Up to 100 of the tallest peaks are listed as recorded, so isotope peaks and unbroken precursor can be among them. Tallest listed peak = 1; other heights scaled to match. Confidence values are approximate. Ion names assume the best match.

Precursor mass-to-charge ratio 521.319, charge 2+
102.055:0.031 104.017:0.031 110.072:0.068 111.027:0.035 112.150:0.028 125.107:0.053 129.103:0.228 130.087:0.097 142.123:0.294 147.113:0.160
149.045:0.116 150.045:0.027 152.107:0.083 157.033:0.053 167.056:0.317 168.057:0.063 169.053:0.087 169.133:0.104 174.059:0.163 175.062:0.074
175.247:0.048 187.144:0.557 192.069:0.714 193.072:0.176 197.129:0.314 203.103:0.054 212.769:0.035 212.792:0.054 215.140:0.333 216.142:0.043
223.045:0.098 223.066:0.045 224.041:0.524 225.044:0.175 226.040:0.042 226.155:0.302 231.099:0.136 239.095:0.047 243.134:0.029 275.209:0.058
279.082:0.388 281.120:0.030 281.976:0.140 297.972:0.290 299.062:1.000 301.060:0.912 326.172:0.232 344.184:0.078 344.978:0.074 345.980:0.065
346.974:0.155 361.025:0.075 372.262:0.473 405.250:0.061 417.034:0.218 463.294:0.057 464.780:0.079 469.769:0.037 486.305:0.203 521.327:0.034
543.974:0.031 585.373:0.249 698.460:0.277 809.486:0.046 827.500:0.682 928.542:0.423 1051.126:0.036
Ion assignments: {"102.055": "immonium E", "129.103": "y1-H2O", "130.087": "y1-NH3", "147.113": "y1", "187.144": "a2", "197.129": "b2-H2O", "215.140": "b2", "216.142": "b2 iso1", "275.209": "y2", "326.172": "b3-H2O", "344.184": "b3", "372.262": "y3", "405.250": "y7-H2O^2", "464.780": "y8^2", "486.305": "y4", "585.373": "y5", "698.460": "y6", "809.486": "y7-H2O", "827.500": "y7", "928.542": "y8"}
Possible sequences: {"LTELVNPKK": "confident"}
Modifications: none
Bonds covered: 8 of 8
Species: Bacillus subtilis

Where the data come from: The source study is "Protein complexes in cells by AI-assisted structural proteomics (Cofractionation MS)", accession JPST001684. Taxon: Bacillus subtilis subsp. subtilis str. 168. The sample: strain: 168. The protease here was trypsin. Spectra from Q Exactive.